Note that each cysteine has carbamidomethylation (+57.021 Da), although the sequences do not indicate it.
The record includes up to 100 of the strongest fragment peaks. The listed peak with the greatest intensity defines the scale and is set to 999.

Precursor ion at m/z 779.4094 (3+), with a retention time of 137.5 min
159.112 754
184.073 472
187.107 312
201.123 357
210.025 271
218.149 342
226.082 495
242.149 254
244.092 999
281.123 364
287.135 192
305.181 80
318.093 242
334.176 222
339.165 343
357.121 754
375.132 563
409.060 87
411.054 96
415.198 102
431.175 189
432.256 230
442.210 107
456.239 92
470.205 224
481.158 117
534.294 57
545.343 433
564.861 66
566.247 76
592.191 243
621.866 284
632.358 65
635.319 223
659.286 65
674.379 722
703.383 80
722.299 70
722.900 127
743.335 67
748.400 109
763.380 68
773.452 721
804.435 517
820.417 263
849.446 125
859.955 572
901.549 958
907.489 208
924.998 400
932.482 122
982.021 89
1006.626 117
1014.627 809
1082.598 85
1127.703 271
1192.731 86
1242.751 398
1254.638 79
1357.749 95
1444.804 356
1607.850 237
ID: ENMLLQYSDDIIKVELGSLR [0.99]
Theoretical neutral mass: 2335.2093 Da
Share of listed intensity explained: 65%
Cleavages seen: 14 of 19
Order taken from the database: E1-N2, L5-Q6, G17-R20
Ions assigned:
mz,ion
244.09,b2
901.55,y8
1014.63,y9
357.12,b3-H2O
674.38,y6
773.45,y7
859.96,y15-NH3 2+
375.13,b3
804.44,y14 2+
226.08,b2-H2O
545.34,y5
925.00,y16 2+
1242.75,y11
201.12,internal SL
1444.80,y13
621.87,y11 2+
1127.70,y10
242.15,internal LQ
318.09,internal SDD
1607.85,y14
432.26,y4
470.21,b4-H2O
431.18,internal SDDI
722.90,y13 2+
481.16,internal YSDD
1357.75,y12

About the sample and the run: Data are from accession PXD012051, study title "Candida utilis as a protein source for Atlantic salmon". Taxonomy: Salmo salar. The sample: material: blood plasma. The proteins were cleaved with trypsin. The peptides were measured on Q Exactive.